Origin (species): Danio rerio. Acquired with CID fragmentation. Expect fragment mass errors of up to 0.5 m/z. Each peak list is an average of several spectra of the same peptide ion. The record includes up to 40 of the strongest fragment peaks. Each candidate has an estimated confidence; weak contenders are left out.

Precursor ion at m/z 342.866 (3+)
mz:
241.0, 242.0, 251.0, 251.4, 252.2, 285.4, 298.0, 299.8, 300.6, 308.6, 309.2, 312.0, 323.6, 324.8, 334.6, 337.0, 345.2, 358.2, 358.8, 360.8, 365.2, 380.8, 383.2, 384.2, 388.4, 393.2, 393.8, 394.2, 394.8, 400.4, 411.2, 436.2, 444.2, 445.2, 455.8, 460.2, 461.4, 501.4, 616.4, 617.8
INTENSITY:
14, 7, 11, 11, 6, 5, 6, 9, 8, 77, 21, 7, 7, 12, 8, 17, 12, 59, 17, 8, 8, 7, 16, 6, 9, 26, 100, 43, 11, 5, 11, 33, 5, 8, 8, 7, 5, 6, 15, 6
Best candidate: E(-18.01)EAVDLLKK
Probability correct: 99%
Competing matches: nothing close
Mods: cyclisation to pyroglutamate on E1
Bond coverage: 5 of 8
Residues the ladder does not order: E1-E2, L7-K9
Marked peaks:
388.4 → y3
501.4 → y4
251.4 → y4²⁺
616.4 → y5
308.6 → y5²⁺
358.2 → y6²⁺
393.8 → y7²⁺
241.0 → b2
312.0 → b3
411.2 → b4
337.0 → precursor-H2O³⁺